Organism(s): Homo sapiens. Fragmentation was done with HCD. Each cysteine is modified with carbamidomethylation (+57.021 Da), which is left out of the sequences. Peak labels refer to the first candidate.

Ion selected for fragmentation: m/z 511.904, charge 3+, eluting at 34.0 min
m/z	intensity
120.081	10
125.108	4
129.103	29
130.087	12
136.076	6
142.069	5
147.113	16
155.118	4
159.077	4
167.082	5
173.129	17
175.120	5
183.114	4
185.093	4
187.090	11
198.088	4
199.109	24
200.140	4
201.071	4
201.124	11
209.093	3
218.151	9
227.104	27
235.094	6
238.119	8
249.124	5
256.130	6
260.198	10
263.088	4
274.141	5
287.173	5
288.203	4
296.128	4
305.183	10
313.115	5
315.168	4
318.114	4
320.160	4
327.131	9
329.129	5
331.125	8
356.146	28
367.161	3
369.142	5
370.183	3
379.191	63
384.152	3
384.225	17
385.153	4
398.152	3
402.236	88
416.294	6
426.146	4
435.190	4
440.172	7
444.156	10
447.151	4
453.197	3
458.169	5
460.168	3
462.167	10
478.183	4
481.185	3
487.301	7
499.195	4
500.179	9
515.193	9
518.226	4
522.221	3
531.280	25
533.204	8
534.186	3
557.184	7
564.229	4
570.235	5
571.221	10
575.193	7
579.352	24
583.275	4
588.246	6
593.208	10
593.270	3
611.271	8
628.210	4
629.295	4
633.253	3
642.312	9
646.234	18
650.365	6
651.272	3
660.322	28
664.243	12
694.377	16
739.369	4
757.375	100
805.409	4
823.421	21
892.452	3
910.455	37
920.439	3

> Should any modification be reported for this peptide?
No, nothing to report.

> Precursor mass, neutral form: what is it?
(m/z − 1.00728) × 3 = 1532.690 Da.

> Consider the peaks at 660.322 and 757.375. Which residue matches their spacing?
The gap amounts to 97.053; the matching residue is proline (P) at residue mass 97.053.

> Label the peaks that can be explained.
{"757.375": "y7", "402.236": "y4", "379.191": "y7²⁺", "129.103": "y1-H2O", "356.146": "int. PEE", "660.322": "y6", "227.104": "int. PE", "531.280": "y5", "199.109": "int. PE-CO", "646.234": "b7-H2O", "384.225": "y4-H2O", "147.113": "y1", "130.087": "y1-NH3", "664.243": "b7", "201.124": "y2-NH3", "593.208": "b6", "305.183": "y3", "642.312": "y6-H2O", "218.151": "y2", "331.125": "int. GSAD", "238.119": "int. PSA-H2O", "611.271": "int. PEEPSA", "575.193": "b6-H2O", "256.130": "int. PSA", "235.094": "a2", "167.082": "int. PS-H2O", "287.173": "y3-H2O", "200.140": "y2-H2O", "739.369": "y7-H2O", "478.183": "b5", "185.093": "int. PS", "159.077": "int. SA", "263.088": "b2", "209.093": "int. PE-H2O", "370.183": "y7-H2O²⁺", "460.168": "b5-H2O", "453.197": "int. PEEP"}

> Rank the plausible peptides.
MMGSADALPEEPSAK
Certainty: firm
Could also be: none

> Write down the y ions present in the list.
y1, y2, y3, y4, y5, y6 and y7.

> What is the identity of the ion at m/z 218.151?
Peak m/z 218.151 -> y2: the last 2 residues (AK), charge 1+.

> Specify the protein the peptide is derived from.
Ubiquitin carboxyl-terminal hydrolase 14 (USP14, P54578), residues 71 to 85.

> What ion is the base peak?
The peak at m/z 757.375 comes from y7, that is, the last 7 residues (PEEPSAK), charge 1+.